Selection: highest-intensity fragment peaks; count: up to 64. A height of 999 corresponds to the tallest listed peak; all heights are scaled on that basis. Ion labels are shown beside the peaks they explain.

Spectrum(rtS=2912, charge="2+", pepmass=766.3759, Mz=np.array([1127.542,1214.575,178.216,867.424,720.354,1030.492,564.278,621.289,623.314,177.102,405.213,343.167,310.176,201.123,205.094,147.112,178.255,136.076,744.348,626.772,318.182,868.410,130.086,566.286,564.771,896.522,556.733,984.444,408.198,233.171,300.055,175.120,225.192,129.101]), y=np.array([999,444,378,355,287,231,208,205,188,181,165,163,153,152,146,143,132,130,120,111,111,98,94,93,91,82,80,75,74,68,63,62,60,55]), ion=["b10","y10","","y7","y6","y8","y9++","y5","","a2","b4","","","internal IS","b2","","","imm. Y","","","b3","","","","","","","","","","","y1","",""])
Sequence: GFISPYFVTDTER 99%
Calculated mass: 1530.7355 Da; Bonds covered: 9 of 12; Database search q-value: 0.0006; Neutral mass: 1530.737 Da; Residues the ladder does not order: G1-F2, T9-D10, T11-E12

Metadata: The sample was obtained from Pyropia haitanensis. Conditions of this sample: material: thalli; treatment: hydrated (control). Proteolysis was carried out with trypsin. Spectra were recorded on Orbitrap Fusion Lumos using HCD fragmentation.